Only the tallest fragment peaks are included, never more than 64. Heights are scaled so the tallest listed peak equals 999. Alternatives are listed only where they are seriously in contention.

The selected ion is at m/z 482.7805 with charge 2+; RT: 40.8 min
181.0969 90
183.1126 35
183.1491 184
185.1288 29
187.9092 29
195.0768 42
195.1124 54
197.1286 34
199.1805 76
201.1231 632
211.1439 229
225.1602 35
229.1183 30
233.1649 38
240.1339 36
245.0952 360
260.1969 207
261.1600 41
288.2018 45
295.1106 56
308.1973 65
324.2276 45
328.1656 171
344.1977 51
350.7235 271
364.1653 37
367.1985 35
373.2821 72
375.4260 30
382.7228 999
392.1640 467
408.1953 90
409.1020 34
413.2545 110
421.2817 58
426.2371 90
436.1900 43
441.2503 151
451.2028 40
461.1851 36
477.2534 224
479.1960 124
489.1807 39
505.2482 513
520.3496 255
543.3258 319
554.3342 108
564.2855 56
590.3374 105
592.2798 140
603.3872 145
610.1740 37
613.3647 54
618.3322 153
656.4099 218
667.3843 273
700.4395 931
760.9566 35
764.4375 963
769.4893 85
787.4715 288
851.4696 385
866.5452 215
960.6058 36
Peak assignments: {"b2-H2O": 183.1126, "b2": 201.1231, "y2": 260.1969, "y6-CH4SO^2": 350.7235, "y3": 373.2821, "y6^2": 382.7228, "PM[Oxidation]F internal": 392.1640, "M[Oxidation]FI internal": 408.1953, "y7^2": 426.2371, "SPM[Oxidation]F internal": 479.1960, "PM[Oxidation]FI internal": 505.2482, "y4": 520.3496, "a5": 564.2855, "b5": 592.2798, "y5-CH4SO": 603.3872, "PM[Oxidation]FIL internal": 618.3322, "y5": 667.3843, "y6-CH4SO": 700.4395, "y6": 764.4375, "y7-CH4SO": 787.4715, "y7": 851.4696}
Possible sequences:
- ISPM[Oxidation]FILK (secure, 99%)
Modifications: oxidation on M4 | Molecular formula: C46H77N9O11S | Calculated monoisotopic mass: 963.5463 Da | Precursor error: +0.1 ppm | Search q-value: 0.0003 | Source protein: Hydrogenase, methyl-violgen-reducing type, delta subunit (mvhD, Q8KD10) | Taxon: Chlorobaculum tepidum | Neutral mass: 963.546 Da | Stretches of unproven order: L7-K8

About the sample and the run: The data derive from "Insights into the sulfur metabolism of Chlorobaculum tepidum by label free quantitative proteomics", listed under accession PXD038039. The sample material stems from Chlorobaculum tepidum TLS. Protein cleavage by trypsin. The peptide ions were fragmented by HCD.